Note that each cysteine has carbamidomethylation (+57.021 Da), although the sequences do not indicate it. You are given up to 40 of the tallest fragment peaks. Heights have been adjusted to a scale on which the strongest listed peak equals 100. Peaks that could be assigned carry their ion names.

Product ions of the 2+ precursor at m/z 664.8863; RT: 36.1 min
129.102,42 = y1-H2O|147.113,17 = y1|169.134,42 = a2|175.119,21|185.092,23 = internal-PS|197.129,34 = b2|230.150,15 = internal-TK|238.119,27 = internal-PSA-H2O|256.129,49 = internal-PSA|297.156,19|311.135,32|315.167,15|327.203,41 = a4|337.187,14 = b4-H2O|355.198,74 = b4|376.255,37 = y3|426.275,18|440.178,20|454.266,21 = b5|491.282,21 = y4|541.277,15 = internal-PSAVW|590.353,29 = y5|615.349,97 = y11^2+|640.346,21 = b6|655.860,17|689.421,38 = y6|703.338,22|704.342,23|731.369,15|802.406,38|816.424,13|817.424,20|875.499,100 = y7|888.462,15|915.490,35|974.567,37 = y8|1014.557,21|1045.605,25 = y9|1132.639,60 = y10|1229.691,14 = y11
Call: VPSAVWVVDTKK
Conf.: 90%
Calculated monoisotopic mass: 1327.7500 Da; Backbone bonds with an ion: 10 of 11; Protein match: Small ribosomal subunit protein uS2 (rpsB, Q0RDQ4); Residues: 157-168; Taxon: Frankia alni; Measured neutral mass: 1327.758 Da

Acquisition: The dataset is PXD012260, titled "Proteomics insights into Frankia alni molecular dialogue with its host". organism=Frankia alni ACN14a. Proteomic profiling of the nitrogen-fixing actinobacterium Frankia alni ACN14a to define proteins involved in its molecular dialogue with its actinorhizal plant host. Conditions of this sample: strain: ACN14a. Digest: trypsin. For these measurements the instrument was Q Exactive.